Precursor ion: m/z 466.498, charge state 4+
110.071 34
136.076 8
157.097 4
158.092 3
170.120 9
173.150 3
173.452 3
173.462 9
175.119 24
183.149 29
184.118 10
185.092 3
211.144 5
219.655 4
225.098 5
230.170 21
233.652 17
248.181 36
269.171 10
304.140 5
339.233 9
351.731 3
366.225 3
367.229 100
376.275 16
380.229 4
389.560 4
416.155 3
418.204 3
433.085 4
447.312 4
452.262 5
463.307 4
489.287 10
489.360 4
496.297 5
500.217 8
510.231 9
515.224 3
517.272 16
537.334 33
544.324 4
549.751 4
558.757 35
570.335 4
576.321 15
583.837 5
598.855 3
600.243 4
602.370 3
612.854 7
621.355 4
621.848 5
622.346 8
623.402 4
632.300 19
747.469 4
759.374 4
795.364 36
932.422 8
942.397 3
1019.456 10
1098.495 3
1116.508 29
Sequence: (+229.16)-HVAPIPSHYDVQDR
ID confidence: 0.99
Modifications: a TMT 6/10/11-plex tag on the N-terminus
Formula: C80[13C]4H128N23[15N]O24
Monoisotopic mass: 1861.9638 Da
Bonds covered: 11 of 13
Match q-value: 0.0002
Precursor neutral mass: 1861.963 Da
Peak labels: 367.229 = b1 | 795.364 = y6 | 558.757 = y9++ | 110.071 = imm H | 537.334 = b3 | 183.149 = internal PI-CO | 1116.508 = y9 | 175.119 = y1 | 230.170 = cleaved tag | 632.300 = y5 | 233.652 = b2++ | 517.272 = y4 | 269.171 = b3++ | 184.118 = b1++ | 1019.456 = y8 | 339.233 = a1 | 510.231 = y8++ | 136.076 = imm Y | 932.422 = y7 | 211.144 = internal PI | 225.098 = internal SH | 549.751 = y9-H2O++ | 747.469 = b5 | 157.097 = internal PS-CO | 600.243 = internal PSHYD | 158.092 = y1-NH3 | 1098.495 = y9-H2O | 185.092 = internal PS | 418.204 = y3 | 515.224 = internal HYDV | 416.155 = internal HYD

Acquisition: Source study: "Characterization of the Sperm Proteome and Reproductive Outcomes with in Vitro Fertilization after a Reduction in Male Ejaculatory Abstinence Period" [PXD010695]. The sample was prepared from Homo sapiens. Protein digestion was performed with trypsin. Instrument: Orbitrap Fusion (fragmentation by HCD).